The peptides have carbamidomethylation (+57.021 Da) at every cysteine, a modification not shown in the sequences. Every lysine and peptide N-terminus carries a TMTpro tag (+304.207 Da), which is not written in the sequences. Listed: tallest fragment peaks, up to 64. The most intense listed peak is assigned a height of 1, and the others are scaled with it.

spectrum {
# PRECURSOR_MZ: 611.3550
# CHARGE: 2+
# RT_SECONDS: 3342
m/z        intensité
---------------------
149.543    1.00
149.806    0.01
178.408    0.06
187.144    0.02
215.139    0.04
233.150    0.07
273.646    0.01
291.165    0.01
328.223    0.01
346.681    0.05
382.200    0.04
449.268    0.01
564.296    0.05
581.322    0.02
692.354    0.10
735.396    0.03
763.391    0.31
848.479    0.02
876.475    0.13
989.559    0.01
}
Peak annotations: b5 = 763.391 | b6 = 876.475 | b4 = 692.354 | y2 = 233.150 | b3 = 564.296 | y2-H2O = 215.139 | a5 = 735.396 | a6 = 848.479 | b7 = 989.559 | y3-H2O = 328.223 | b2 = 449.268
Putative peptide: GSDQAIITL
ID confidence: 99%
Monoisotopic mass: 1220.6937 Da
Precursor mass error: +1.4 ppm
Matched intensity: 39%
Backbone bonds with an ion: 6 of 8
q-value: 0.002
Protein's organism: Homo sapiens
Measured neutral mass: 1220.695 Da
Order taken from the database: G1-S2, T8-L9

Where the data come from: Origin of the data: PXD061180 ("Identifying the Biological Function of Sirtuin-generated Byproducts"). The sample was taken from Homo sapiens. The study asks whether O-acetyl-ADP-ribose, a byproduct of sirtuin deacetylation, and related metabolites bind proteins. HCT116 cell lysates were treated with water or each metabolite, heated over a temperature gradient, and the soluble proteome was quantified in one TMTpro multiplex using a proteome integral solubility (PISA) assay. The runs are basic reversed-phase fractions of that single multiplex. The sample: strain: HCT116; material: cell lysate; extract: soluble fraction after 48-58 °C heat gradient; multiplexed treatments: water control, O-acetyl-ADP-ribose, ADP-ribose, nicotinamide, NAD, AMP (1 mM each). Proteolytic enzyme: trypsin. Instrument: Orbitrap Fusion Lumos (fragmentation by HCD).